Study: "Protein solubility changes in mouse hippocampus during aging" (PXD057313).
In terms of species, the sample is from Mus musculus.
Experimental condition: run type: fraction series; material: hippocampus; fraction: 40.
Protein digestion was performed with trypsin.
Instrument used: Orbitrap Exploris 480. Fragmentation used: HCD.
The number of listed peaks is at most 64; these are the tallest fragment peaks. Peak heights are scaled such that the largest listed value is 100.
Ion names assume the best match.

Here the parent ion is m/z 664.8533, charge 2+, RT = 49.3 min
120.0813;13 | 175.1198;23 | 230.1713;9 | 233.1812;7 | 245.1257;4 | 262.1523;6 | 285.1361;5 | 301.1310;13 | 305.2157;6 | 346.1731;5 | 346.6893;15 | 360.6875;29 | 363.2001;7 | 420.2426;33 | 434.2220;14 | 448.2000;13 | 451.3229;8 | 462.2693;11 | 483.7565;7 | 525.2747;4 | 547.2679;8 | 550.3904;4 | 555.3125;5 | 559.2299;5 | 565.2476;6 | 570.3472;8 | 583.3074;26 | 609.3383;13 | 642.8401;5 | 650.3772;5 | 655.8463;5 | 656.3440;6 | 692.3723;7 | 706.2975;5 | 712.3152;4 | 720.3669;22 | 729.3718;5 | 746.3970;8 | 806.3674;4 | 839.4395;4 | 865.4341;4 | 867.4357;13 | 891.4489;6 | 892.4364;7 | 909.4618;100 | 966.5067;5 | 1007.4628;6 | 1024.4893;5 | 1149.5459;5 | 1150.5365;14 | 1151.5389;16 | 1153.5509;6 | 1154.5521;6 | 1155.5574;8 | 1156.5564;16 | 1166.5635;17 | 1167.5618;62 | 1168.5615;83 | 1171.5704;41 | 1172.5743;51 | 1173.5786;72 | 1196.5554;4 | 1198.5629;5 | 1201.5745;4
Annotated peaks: [(175.1198, "y1"), (262.1523, "y2"), (363.2001, "y3"), (462.2693, "y4"), (609.3383, "y5"), (746.3970, "y6"), (909.4618, "y7"), (420.2426, "b1"), (583.3074, "b2"), (720.3669, "b3"), (867.4357, "b4"), (434.2220, "b4(2+)"), (966.5067, "b5"), (483.7565, "b5(2+)"), (245.1257, "y2-17"), (346.1731, "y3-17"), (729.3718, "y6-17"), (891.4489, "y7-18"), (892.4364, "y7-17"), (525.2747, "b6-18(2+)"), (555.3125, "a2"), (692.3723, "a3"), (839.4395, "a4"), (655.8463, "prec-18(2+)"), (656.3440, "prec-17(2+)"), (448.2000, "int YHF"), (547.2679, "int YHFV"), (120.0813, "Imm-F"), (305.2157, "intact tag")]
Leading candidate: [+304.2071]-DYHFVTSR
How sure: very strong, 99%
Modifications: a TMTpro tag on the N-terminus; Chemical formula: C54[13C]7H90N14[15N]2O17; Theoretical neutral mass: 1327.6845 Da; Error: +5.6 ppm; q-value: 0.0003; Protein match: Disks large homolog 1 (Dlg1, Q811D0); Organism: Mus musculus; Precursor neutral mass: 1327.692 Da; Stretches of unproven order: none